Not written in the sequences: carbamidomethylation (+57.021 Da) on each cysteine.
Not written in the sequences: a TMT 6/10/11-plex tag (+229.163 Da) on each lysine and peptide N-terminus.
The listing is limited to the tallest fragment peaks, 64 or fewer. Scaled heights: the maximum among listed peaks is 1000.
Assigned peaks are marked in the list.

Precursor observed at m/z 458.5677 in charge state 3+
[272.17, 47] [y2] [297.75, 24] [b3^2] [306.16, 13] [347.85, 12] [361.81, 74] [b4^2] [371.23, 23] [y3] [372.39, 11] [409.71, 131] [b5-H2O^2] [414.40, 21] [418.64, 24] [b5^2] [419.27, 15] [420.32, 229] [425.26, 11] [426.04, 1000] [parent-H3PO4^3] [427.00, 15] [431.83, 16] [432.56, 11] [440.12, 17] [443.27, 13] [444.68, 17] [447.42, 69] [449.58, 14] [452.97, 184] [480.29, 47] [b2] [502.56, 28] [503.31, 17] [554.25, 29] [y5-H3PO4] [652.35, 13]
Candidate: LHNQNS[Phospho]VPR
Estimated confidence: 99%
Formula: C52[13C]4H94N18[15N]O19P
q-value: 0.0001
Protein match: Golgin subfamily A member 3 (Golga3, P55937)
Order taken from the database: L1-H2, P8-R9

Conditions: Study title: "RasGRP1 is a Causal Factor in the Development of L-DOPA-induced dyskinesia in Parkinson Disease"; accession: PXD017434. The sample was prepared from Mus musculus. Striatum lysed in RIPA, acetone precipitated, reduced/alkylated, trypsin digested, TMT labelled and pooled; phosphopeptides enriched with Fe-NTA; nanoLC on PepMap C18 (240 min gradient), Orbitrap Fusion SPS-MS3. Sample details: material: striatum; treatment: L-DOPA; extract: phosphopeptide enrichment (Fe-NTA). The peptides result from digestion with trypsin. The instrument was Orbitrap Fusion, and the fragmentation method was CID. Expect fragment mass errors of up to 0.5 m/z.